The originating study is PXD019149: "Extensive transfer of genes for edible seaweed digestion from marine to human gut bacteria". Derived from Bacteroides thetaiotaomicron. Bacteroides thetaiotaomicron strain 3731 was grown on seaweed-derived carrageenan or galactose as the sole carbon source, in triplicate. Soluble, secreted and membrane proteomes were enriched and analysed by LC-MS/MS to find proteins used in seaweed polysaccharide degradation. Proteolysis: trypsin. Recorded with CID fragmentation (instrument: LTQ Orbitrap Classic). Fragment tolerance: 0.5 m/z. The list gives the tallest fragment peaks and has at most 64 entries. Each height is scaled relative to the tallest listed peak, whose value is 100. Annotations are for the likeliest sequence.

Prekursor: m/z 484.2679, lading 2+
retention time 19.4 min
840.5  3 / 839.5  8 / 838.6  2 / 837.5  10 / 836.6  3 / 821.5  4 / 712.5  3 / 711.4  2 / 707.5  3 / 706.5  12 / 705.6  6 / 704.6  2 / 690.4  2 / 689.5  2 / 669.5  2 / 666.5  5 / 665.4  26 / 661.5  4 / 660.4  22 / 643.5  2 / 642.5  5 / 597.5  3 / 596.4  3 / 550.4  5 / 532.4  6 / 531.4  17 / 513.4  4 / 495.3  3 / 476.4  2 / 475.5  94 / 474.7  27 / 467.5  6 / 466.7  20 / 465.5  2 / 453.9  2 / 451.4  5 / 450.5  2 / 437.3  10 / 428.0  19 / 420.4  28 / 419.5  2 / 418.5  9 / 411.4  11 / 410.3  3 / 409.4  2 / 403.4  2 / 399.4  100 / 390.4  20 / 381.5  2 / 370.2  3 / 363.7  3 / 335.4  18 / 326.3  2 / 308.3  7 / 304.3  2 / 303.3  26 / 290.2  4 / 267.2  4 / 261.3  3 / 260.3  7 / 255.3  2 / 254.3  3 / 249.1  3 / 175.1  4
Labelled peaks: 399.4 [y6++]; 475.5 [p-H2O++]; 303.3 [y2]; 665.4 [b6]; 660.4 [y5]; 390.4 [y6-H2O++]; 428.0 [y7++]; 531.4 [y4]; 411.4 [b7++]; 837.5 [y7-NH3]; 437.3 [b4]; 308.3 [b3]; 550.4 [b5]; 666.5 [b6 isotope]; 642.5 [y5-H2O]; 661.5 [y5 isotope]; 290.2 [b3-H2O]; 821.5 [b7]; 513.4 [y4-H2O]; 836.6 [y7-H2O]; 838.6 [y7-NH3 isotope]
Putative peptide: LGHEIDRK [0.99]
Calculated mass: 966.5247 Da
Intensity explained: 64%
Backbone bonds with an ion: 7 of 7
Source protein: Large ribosomal subunit protein bL9 (rplI, Q8A5S7)
Organism: Bacteroides thetaiotaomicron
Neutral mass: 966.521 Da
Residues whose order the peaks leave open: none